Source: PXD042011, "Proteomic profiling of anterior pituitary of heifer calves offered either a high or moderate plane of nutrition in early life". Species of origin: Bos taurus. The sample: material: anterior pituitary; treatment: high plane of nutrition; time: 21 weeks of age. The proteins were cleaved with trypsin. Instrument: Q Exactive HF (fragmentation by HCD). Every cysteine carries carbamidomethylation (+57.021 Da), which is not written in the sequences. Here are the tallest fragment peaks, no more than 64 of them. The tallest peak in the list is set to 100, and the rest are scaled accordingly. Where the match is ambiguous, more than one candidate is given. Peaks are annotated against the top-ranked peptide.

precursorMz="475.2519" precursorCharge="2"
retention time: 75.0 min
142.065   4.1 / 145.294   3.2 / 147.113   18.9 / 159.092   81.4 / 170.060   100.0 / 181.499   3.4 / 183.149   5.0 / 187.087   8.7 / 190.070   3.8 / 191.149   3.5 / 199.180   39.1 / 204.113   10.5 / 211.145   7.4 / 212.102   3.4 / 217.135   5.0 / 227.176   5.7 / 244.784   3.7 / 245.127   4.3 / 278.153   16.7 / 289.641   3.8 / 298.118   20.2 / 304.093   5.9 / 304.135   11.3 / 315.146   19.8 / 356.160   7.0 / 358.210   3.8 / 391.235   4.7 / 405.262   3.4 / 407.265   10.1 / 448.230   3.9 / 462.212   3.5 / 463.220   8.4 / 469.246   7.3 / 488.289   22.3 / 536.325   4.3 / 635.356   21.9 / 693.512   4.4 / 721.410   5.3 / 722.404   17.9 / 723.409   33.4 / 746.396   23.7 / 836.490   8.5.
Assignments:
mz,ion
147.11,y1 +K
278.15,y2 +M
391.24,y3 +L
488.29,y4 +P
635.36,y5 +F
315.15,b2 +WQ
462.21,b3 +F
746.40,y6-NH3
298.12,b2-NH3
183.15,internal-PL-CO
211.15,internal-PL
245.13,internal-FP
358.21,internal-FPL
159.09,Imm-W
First choice: WQFPLMK (very high)
Mods: none
Theoretical neutral mass: 948.4891 Da
Mass error: +0.1 ppm
Intensity explained: 44%
Cleavages seen: 5 of 6
Measured neutral mass: 948.489 Da